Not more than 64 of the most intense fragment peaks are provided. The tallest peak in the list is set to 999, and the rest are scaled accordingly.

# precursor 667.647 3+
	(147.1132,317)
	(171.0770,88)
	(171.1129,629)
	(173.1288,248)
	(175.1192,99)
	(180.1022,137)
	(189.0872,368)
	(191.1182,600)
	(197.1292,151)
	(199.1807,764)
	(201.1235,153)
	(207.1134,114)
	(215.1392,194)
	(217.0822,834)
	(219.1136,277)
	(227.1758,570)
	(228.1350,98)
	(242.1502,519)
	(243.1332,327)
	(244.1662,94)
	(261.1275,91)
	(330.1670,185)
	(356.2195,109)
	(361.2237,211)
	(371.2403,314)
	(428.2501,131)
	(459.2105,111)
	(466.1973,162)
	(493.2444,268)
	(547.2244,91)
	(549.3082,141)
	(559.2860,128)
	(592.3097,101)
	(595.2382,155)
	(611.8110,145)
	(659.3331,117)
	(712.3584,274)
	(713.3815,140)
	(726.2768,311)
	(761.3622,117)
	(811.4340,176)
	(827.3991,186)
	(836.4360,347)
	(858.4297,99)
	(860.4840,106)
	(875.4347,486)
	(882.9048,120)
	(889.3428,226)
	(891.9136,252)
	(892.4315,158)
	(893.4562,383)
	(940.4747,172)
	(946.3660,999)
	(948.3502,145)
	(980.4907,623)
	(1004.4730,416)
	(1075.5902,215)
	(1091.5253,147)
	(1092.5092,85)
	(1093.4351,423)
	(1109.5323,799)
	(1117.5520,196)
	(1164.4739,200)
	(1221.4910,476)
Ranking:
1) AFEDDDITHVEGSVDPVR (0.90)
PTMs: none; Elemental formula: C85H129N23O33; Calculated monoisotopic mass: 1999.9123 Da; Protein: Obg-like ATPase 1 (OLA1, Q2HJ33); Organism: Bos taurus; Precursor neutral mass: 1999.919 Da; Residues whose order the peaks leave open: A1-F2, D6-V10, E11-D15, P16-V17
Ions assigned:
- 191.12: a_2
- 371.24: y_3
- 219.11: b_2
- 712.36: y_13(2+)
- 891.91: y_16(2+)
- 827.40: y_15(2+)
- 940.47: y_9-17
- 882.90: y_16-18(2+)
- 761.36: y_14-17(2+)
- 175.12: y_1
- 858.43: y_8
Looks chimeric with: ILESGPFVSC(cam)VK (2+, m/z 668.35): y_1 147.11, b_2 227.18, b_3 356.22, y_4 493.24, y_5 592.31, y_7 836.44, y_8 893.46, y_9 980.49, y_10 1109.53

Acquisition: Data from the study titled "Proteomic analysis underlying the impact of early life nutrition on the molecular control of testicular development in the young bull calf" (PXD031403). The sample is from Bos taurus. Conditions of this sample: material: testes parenchyma. Digestion protease: trypsin. The fragmentation method was HCD, and the measurements were made on Q Exactive.